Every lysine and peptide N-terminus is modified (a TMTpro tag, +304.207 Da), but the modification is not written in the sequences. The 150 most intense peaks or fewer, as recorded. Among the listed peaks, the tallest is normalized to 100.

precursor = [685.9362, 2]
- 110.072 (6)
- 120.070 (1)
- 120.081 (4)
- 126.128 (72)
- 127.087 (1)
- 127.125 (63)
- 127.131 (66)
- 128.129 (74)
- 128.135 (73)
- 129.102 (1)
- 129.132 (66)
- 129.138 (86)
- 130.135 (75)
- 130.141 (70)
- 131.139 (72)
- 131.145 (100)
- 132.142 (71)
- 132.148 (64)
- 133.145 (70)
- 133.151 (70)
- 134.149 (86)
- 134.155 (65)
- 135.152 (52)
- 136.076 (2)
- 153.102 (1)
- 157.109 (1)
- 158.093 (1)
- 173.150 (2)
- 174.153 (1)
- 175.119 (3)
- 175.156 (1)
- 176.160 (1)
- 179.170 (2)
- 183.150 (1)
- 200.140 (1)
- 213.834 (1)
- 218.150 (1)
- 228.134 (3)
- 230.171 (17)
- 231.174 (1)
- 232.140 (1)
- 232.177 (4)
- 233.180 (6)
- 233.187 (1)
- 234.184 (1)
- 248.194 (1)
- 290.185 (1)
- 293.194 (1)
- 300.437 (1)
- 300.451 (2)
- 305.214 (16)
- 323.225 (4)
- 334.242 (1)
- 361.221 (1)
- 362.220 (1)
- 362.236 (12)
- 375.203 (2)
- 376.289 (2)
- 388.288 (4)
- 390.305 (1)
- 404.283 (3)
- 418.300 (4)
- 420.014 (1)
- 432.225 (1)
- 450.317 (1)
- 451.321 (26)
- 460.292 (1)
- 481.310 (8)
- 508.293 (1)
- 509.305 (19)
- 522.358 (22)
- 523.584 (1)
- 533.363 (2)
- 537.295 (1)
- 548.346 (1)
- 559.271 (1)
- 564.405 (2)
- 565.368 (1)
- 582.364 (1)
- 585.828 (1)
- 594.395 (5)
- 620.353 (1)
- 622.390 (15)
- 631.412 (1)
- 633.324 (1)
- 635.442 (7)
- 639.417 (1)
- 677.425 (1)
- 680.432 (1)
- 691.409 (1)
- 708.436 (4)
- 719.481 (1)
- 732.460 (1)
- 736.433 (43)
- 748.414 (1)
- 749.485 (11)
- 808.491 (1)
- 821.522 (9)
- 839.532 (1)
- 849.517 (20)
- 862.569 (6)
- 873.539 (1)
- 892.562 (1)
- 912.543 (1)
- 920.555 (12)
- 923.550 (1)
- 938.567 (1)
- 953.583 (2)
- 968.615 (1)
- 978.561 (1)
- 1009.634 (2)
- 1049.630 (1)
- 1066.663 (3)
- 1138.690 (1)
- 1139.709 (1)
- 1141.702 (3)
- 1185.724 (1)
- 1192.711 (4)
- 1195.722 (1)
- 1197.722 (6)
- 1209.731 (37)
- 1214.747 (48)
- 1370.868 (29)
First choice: GFLNIAK, near certain, 99%
Monoisotopic mass: 1369.8579 Da
Precursor mass error: -0.0 ppm
Matched intensity: 88%
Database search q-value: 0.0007
Organism: Homo sapiens
Observed mass: 1369.858 Da
Peak annotations: 451.321 = y_1, 522.358 = y_2, 635.442 = y_3, 749.485 = y_4, 862.569 = y_5, 1009.634 = y_6, 362.236 = b_1, 509.305 = b_2, 622.390 = b_3, 736.433 = b_4, 849.517 = b_5, 920.555 = b_6, 732.460 = y_4-NH3, 334.242 = a_1, 481.310 = a_2, 594.395 = a_3, 708.436 = a_4, 821.522 = a_5, 892.562 = a_6, 677.425 = precursor-NH3^2, 1370.868 = precursor, 200.140 = internal-LN-CO, 228.134 = internal-LN, 375.203 = internal-FLN, 120.081 = F immonium, 305.214 = cleaved tag, 126.128 = reporter, 127.125 = reporter, 127.131 = reporter, 128.129 = reporter, 128.135 = reporter, 129.132 = reporter, 129.138 = reporter, 130.135 = reporter, 130.141 = reporter, 131.139 = reporter, 131.145 = reporter, 132.142 = reporter, 132.148 = reporter, 133.145 = reporter, 133.151 = reporter, 134.149 = reporter, 134.155 = reporter, 135.152 = reporter

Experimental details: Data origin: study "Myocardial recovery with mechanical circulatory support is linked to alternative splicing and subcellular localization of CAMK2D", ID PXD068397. The origin of the sample is Homo sapiens. Proteolytic enzyme: trypsin. Recorded on Q Exactive HF-X. Charge deconvolution was applied to those fragments whose charge was readable.